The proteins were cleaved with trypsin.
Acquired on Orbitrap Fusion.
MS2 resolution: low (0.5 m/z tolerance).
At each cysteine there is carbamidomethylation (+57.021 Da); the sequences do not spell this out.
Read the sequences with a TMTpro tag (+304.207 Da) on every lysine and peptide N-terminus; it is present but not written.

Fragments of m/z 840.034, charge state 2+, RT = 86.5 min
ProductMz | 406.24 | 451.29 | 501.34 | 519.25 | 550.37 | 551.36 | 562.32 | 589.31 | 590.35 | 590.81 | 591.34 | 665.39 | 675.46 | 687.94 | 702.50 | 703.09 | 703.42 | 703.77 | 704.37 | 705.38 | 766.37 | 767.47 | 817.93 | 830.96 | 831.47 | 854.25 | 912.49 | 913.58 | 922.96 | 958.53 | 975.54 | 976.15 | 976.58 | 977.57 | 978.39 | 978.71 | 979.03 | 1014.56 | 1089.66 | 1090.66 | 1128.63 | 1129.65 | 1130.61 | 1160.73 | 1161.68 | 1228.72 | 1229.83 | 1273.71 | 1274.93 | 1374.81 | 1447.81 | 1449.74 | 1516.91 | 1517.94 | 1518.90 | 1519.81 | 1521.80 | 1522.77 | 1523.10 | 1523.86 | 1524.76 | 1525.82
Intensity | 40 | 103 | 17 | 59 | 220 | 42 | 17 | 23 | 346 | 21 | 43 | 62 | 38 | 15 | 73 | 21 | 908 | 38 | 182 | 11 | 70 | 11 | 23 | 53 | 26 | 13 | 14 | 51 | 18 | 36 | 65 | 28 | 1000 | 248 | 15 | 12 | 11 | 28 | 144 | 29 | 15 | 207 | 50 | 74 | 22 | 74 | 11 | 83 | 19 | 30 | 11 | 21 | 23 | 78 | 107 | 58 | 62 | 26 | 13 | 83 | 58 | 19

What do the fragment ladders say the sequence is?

Charge 2+ and m/z 840.034 put the neutral mass of the precursor at 1678.053 Da.

Here is the y series, read from the C-terminus and starting from water plus a proton (19.018):
y1 451.29: +432.27 = K(+304.21)
y2 550.37: +99.08 = V
y3 665.39: +115.02 = D
y4 766.37: +100.98 = T
y6 976.58: +210.21 = a gap that could be L/I + P
y7 1089.66: +113.08 = L/I
y8 1160.73: +71.07 = A
y9 1273.71: +112.98 = L/I
Final y -> MH+: 405.35 = T with the terminal +304.21

With a proton (1.007) as the starting point, the b ladder from the N-terminus reads:
b1 406.24: +405.23 = T with the terminal +304.21
b2 519.25: +113.01 = L/I
b3 590.35: +71.10 = A
b4 703.42: +113.07 = L/I
b6 913.58: +210.16 = a gap that could be L/I + P
b7 1014.56: +100.98 = T
b8 1129.65: +115.09 = D
b9 1228.72: +99.07 = V
MH+ minus water minus the last b ion: 432.33 = K(+304.21)

Partial sequence: TLAL[gap 210.16]TDVK. Any L could be I.

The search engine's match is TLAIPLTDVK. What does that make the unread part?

- PL: calculated 210.137, observed 210.16
The peptide's calculated mass is 1678.053 Da.

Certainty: 99%
Identified fragments: 451.29 -> y(1), 550.37 -> y(2), 665.39 -> y(3), 766.37 -> y(4), 976.58 -> y(6), 1089.66 -> y(7), 1160.73 -> y(8), 1273.71 -> y(9), 406.24 -> b(1), 519.25 -> b(2), 590.35 -> b(3), 703.42 -> b(4), 913.58 -> b(6), 1014.56 -> b(7), 1129.65 -> b(8), 1228.72 -> b(9), 958.53 -> y(6)-H2O, 501.34 -> b(2)-H2O, 562.32 -> a(3), 675.46 -> a(4), 830.96 -> precursor-H2O²⁺, 551.36 -> y(2) isotope, 767.47 -> y(4) isotope, 977.57 -> y(6) isotope, 1090.66 -> y(7) isotope, 1130.61 -> b(8) isotope, 1161.68 -> y(8) isotope, 1229.83 -> b(9) isotope